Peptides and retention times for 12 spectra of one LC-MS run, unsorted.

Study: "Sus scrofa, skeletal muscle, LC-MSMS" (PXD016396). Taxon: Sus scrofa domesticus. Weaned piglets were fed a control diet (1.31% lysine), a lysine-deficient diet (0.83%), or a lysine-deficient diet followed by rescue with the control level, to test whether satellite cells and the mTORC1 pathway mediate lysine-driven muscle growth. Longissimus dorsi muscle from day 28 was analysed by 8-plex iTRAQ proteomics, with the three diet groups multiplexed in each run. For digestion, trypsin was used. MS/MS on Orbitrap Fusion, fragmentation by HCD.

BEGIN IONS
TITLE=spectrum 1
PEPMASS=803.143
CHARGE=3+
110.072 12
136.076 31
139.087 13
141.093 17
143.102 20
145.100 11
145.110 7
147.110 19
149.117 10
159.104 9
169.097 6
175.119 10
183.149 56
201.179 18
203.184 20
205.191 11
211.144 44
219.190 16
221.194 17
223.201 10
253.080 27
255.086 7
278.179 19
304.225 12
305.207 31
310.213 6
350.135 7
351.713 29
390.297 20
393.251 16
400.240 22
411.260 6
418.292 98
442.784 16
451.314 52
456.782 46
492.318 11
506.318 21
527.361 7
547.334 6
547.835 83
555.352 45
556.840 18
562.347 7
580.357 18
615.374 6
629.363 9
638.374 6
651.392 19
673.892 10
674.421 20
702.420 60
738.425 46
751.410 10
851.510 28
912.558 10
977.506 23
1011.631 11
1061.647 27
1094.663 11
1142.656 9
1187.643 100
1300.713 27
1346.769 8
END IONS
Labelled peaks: y1 +K[+304.2054] (451.31), y2 +E (580.36), y3 +A (651.39), y4 +S (738.43), y5 +I (851.51), y7 +PI (1061.65), b1 +[+304.2054]-I (418.29), b2 +H (555.35), b2^2+ (278.18), b3 +F (702.42), b3^2+ (351.71), b4^2+ +P (400.24), b5 +L (912.56), b5^2+ (456.78), b6 +V (1011.63), b6^2+ (506.32), b7^2+ +T (556.84), b8^2+ +Y (638.37), b9 +A (1346.77), b9^2+ (673.89), y2-18 (562.35), b7-18 (1094.66), b7-18^2+ (547.84), b8-18^2+ (629.36), a1 (390.30), a2 (527.36), a3 (674.42), internal AP (169.10), internal PL-28 (183.15), internal PL (211.14), internal PLV (310.21), internal PLVT (411.26), Imm-H (110.07), Imm-Y (136.08)
Matches:
* [+304.2054]-IHFPLVTYAPIISAEK[+304.2054] [very high, 99%]
tR = 62.8 min

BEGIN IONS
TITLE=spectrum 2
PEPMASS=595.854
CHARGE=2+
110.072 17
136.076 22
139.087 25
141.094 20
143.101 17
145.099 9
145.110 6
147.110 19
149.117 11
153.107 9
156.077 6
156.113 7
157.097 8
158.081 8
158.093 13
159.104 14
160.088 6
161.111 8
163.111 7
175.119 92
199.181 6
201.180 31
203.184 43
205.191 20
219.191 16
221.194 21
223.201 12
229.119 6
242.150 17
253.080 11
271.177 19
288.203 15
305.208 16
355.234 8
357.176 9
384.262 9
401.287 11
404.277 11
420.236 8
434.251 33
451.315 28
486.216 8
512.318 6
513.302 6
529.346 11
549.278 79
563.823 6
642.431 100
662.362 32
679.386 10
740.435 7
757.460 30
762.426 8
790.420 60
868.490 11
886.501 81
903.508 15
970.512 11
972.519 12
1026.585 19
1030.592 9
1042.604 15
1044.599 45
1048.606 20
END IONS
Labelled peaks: y1 +R (175.12), y2 +L (288.20), y3 +I (401.29), y4 +Q (529.35), y5 +L (642.43), y6 +D (757.46), b1 +[+304.2054]-E (434.25), b2 +D (549.28), b3 +L (662.36), b4 +Q (790.42), b5 +I (903.51), y1-17 (158.09), y2-17 (271.18), y3-17 (384.26), y4-17 (512.32), y6-17 (740.44), a4 (762.43), internal DL (229.12), internal LQ (242.15), internal LQI (355.23), internal DLQ (357.18)
Matches:
* [+304.2054]-EDLQILR [very high, 99%]
tR = 44.9 min

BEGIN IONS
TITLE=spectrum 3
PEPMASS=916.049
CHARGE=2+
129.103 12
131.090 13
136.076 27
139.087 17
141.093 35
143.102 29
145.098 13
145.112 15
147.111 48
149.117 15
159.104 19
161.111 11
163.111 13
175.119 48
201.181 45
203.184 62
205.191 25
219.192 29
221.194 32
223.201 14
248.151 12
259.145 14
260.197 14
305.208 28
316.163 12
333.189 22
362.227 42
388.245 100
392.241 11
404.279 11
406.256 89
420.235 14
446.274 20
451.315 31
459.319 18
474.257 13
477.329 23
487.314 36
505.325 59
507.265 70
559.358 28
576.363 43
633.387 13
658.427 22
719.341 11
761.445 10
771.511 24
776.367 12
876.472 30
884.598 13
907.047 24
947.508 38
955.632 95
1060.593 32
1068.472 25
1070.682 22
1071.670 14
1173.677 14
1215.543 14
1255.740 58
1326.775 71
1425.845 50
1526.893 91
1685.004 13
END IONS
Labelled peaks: y1 +R (175.12), y3 +GT (333.19), y4 +L (446.27), y5 +L (559.36), y6 +V (658.43), y7 +I (771.51), y8 +I (884.60), y9 +A (955.63), y12 +GQD (1255.74), y13 +A (1326.78), y14 +V (1425.85), b1 +[+304.2054]-T (406.26), b2 +V (505.33), b3 +A (576.36), b4 +G (633.39), b5 +Q (761.45), b6 +D (876.47), b7 +A (947.51), b8 +I (1060.59), b9 +I (1173.68), y3-17 (316.16), b2-18 (487.31), a2 (477.33), p-18^2+ (907.05)
Matches:
* [+304.2054]-TVAGQDAIIVLLGTR [very high, 99%]
tR = 65.5 min

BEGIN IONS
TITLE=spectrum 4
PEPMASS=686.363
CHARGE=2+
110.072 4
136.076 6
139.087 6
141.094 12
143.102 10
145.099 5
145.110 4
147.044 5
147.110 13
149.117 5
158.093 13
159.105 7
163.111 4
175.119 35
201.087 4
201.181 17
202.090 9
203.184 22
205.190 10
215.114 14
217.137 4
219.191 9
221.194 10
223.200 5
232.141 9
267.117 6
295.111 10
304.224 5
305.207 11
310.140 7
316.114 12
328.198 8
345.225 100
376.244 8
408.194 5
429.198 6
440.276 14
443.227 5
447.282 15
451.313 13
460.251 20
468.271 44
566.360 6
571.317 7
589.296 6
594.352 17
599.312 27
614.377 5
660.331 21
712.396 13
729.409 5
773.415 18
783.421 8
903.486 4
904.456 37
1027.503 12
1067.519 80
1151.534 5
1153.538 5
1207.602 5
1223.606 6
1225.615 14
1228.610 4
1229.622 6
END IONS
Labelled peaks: y1 +R (175.12), y2 +G (232.14), y3 +L (345.23), y4 +D (460.25), y5 +E (589.30), y6 +A (660.33), y7 +I (773.42), y8 +M (904.46), b1 +[+304.2054]-Y (468.27), b2 +M (599.31), b3 +I (712.40), b6 +AED (1027.50), y1-17 (158.09), y2-17 (215.11), y3-17 (328.20), y4-17 (443.23), a2 (571.32), internal AE (201.09), internal AED (316.11), internal IAED (429.20), Imm-Y (136.08)
Matches:
* [+304.2054]-YMIAEDLGR [very high, 99%]
tR = 54.3 min

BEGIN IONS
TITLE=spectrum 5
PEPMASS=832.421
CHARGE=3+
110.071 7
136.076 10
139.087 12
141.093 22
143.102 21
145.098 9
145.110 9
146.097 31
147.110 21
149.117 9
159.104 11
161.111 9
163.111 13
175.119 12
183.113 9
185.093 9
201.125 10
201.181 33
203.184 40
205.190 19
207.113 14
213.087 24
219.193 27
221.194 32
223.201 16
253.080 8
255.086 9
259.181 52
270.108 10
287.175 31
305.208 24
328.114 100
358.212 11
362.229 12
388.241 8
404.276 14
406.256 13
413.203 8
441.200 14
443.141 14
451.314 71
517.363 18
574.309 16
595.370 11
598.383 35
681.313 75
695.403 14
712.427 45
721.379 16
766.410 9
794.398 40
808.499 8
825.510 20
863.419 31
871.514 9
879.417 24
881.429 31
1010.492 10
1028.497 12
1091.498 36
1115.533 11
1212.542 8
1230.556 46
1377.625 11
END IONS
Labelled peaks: y1 +K[+304.2054] (451.31), y2 +F (598.38), y3 +N (712.43), y4 +L (825.51), b1 +[+304.2054]-T (406.26), b3 +C[+57.0215]D (681.31), b4 +I (794.40), b5 +S (881.43), b6 +F (1028.50), b7 +S (1115.53), b8 +D (1230.56), y3-17 (695.40), b5-18 (863.42), b6-18 (1010.49), b8-18 (1212.54), internal DPD (328.11), internal DPDD (443.14)
Matches:
* [+304.2054]-TC[+57.0215]DISFSDPDDLLNFK[+304.2054] [very high, 99%]
tR = 64.7 min

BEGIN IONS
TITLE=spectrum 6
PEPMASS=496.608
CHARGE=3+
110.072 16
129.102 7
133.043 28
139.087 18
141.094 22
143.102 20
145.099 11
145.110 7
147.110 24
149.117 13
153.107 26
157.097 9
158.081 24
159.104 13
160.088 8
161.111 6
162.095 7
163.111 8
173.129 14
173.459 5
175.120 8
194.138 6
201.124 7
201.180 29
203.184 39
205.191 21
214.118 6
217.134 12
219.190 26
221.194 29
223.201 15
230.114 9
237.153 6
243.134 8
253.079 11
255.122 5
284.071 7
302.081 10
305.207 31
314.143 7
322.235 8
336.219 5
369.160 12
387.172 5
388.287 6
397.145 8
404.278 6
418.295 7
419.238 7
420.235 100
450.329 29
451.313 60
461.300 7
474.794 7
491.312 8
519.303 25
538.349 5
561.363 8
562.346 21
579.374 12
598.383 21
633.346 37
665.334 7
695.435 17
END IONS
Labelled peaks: y1 +K[+304.2054] (451.31), y2 +F (598.38), y3 +P (695.44), b1 +[+304.2054]-D (420.24), b2 +V (519.30), b3 +N (633.35), a2 (491.31), Imm-C(cam) (133.04)
Matches:
* [+304.2054]-DVNC[+57.0215]PFK[+304.2054] [very high, 99%]
tR = 33.6 min

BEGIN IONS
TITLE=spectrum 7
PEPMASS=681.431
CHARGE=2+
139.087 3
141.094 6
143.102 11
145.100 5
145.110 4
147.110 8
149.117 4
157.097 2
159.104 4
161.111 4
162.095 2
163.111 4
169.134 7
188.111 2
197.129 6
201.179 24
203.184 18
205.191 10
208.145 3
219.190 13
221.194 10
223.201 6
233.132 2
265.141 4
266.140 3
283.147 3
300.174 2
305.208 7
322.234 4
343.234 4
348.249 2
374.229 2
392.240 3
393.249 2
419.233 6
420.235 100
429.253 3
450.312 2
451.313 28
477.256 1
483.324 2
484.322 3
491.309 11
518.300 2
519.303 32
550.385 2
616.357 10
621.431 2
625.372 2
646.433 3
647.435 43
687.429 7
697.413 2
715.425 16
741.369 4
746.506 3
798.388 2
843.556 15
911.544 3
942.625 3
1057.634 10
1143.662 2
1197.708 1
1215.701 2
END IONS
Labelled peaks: y1 +K[+304.2054] (451.31), y2 +V (550.39), y3 +P (647.44), y4 +V (746.51), y5 +P (843.56), y6 +V (942.63), b1 +[+304.2054]-D (420.24), b2 +V (519.30), b3 +P (616.36), b4 +V (715.43), b6 +PV (911.54), b4-18 (697.41), a1 (392.24), a2 (491.31), a4 (687.43), internal VP-28 (169.13), internal VP (197.13), internal VPVP (393.25)
Matches:
* [+304.2054]-DVPVPVK[+304.2054] [very high, 99%]
tR = 36.4 min

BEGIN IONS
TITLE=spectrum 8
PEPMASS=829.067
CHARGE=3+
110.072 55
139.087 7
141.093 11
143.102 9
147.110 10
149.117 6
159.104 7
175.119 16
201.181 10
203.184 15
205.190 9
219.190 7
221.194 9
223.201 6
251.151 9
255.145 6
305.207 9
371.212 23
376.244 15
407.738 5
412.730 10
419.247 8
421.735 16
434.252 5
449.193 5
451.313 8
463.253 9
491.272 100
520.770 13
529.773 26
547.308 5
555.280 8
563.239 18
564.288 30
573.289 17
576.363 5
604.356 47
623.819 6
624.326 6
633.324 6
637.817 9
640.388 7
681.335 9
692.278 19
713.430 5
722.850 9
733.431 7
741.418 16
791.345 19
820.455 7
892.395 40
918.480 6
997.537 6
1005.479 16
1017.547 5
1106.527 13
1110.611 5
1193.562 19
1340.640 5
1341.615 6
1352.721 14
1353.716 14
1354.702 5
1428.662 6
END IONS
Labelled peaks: y1 +R (175.12), y3 +C[+57.0215]N (449.19), y4 +N (563.24), y5 +E (692.28), y6 +V (791.35), y7 +T (892.40), y8 +L (1005.48), y9 +T (1106.53), y10 +S (1193.56), y11 +F (1340.64), b1 +[+304.2054]-A (376.24), b2 +D (491.27), b3 +I (604.36), b4 +H (741.42), b4^2+ (371.21), b5^2+ +T (421.74), b7^2+ +TD (529.77), b8^2+ +S (573.29), b5-18^2+ (412.73), b6-18^2+ (463.25), b7-18^2+ (520.77), b8-18^2+ (564.29), b9-18^2+ (637.82), b10-18^2+ (681.34), a3 (576.36), internal IH (251.15), Imm-H (110.07)
Matches:
* [+304.2054]-ADIHTTDSFSTLTVENC[+57.0215]NR [very high, 99%]
tR = 46.3 min

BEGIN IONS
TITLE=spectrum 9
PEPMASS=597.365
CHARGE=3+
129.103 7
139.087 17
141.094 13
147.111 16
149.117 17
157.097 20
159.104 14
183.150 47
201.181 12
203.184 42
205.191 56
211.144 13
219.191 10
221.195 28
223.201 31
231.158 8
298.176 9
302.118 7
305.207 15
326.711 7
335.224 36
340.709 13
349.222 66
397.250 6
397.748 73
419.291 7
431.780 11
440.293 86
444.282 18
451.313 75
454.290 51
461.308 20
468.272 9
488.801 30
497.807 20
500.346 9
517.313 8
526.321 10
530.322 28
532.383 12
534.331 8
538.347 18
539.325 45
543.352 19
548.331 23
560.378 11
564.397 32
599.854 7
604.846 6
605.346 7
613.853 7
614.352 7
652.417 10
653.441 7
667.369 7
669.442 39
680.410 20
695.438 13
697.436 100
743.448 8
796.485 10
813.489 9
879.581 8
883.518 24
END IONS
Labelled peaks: y1 +K[+304.2054] (451.31), y2 +I (564.40), y3 +M (695.44), y4 +T (796.49), y5 +S (883.52), b1 +[+304.2054]-R (461.31), b1^2+ (231.16), b2 +V (560.38), b3 +H (697.44), b3^2+ (349.22), b4^2+ +P (397.75), b5^2+ +I (454.29), b6^2+ +S (497.81), b7^2+ +T (548.33), b8^2+ +M (613.85), b2-17 (543.35), b3-17 (680.41), b3-17^2+ (340.71), b6-18^2+ (488.80), b7-18^2+ (539.33), b8-18^2+ (604.85), a2 (532.38), a3 (669.44), internal PI-28 (183.15), internal PI (211.14), internal PIS (298.18), b8-18^2+ isotope (605.35), b8^2+ isotope (614.35)
Matches:
* [+304.2054]-RVHPISTMIK[+304.2054] [very high, 99%]
tR = 27.3 min

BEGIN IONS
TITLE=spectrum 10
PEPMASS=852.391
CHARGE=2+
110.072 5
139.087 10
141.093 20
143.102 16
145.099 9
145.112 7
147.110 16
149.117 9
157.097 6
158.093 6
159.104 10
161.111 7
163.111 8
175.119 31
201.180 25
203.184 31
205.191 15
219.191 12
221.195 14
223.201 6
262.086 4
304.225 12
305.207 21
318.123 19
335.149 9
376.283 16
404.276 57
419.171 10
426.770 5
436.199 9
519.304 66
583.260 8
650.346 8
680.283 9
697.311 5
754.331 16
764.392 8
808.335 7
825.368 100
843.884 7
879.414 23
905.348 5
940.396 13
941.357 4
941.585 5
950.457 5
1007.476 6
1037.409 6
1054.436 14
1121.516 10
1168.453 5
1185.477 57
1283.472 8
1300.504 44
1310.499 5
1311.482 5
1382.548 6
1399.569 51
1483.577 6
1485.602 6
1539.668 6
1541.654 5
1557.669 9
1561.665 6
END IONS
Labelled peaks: y1 +R (175.12), y2 +C[+57.0215] (335.15), y3 +T (436.20), y4 +F (583.26), y5 +N (697.31), y6 +G (754.33), y7 +A (825.37), y8 +D (940.40), y9 +N (1054.44), y10 +M (1185.48), y11 +D (1300.50), b1 +[+304.2054]-V (404.28), b2 +D (519.30), b3 +M (650.35), b4 +N (764.39), b5 +D (879.41), b6 +A (950.46), b7 +G (1007.48), b8 +N (1121.52), y1-17 (158.09), y2-17 (318.12), y3-17 (419.17), y5-17 (680.28), y7-17 (808.34), y9-17 (1037.41), y10-17 (1168.45), y11-17 (1283.47), a1 (376.28), p-17^2+ (843.88), internal TC[+57.0215] (262.09)
Matches:
* [+304.2054]-VDMNDAGNFTC[+57.0215]R [very high, 99%]
tR = 42.7 min

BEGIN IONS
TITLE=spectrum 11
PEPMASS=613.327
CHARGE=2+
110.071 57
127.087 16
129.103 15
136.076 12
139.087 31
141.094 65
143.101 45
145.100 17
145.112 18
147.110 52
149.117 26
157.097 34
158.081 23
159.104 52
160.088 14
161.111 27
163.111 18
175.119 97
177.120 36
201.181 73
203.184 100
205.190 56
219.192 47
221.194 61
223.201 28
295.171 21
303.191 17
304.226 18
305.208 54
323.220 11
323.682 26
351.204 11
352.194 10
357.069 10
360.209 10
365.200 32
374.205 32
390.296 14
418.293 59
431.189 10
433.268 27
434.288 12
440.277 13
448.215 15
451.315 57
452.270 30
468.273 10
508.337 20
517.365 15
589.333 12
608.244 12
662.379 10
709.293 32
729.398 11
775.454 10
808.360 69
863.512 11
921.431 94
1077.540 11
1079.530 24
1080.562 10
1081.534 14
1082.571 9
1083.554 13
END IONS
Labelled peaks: y1 +R (175.12), y4 +GTD (448.22), y5 +C[+57.0215] (608.24), y6 +T (709.29), y7 +V (808.36), b1 +[+304.2054]-I (418.29), b2 +V (517.37), y4-17 (431.19)
Matches:
* [+304.2054]-IVTC[+57.0215]GTDR [very high, 98%]
tR = 25.0 min

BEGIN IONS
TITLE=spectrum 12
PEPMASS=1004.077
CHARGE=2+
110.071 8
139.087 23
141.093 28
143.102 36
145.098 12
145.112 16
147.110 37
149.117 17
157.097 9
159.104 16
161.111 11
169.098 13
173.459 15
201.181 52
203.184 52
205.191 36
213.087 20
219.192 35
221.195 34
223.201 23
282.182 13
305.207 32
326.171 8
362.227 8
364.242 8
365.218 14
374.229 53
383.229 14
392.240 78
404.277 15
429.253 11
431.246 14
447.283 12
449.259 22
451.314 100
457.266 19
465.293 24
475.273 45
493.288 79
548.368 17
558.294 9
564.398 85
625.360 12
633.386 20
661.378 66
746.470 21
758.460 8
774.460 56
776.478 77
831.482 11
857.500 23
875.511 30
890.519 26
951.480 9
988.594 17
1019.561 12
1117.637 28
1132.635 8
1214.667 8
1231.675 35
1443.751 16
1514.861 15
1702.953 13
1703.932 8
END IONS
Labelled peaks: y1 +K[+304.2054] (451.31), y2 +I (564.40), y4 +PD (776.48), y5 +N (890.52), y6 +E (1019.56), y7 +L (1132.64), y11 (1514.86), b1 +[+304.2054]-S (392.24), b2 +T (493.29), b4 +PA (661.38), b5 +I (774.46), b6 +T (875.51), b7 +L (988.59), b8 +E (1117.64), b9 +N (1231.68), b11 +PD (1443.75), y4-18 (758.46), b2-18 (475.27), b6-18 (857.50), a1 (364.24), a2 (465.29), a4 (633.39), a5 (746.47), internal PA (169.10), internal PD (213.09), internal PDI (326.17), internal TPAI (383.23)
Matches:
* [+304.2054]-STPAITLENPDIK[+304.2054] [very high, 99%]
tR = 48.7 min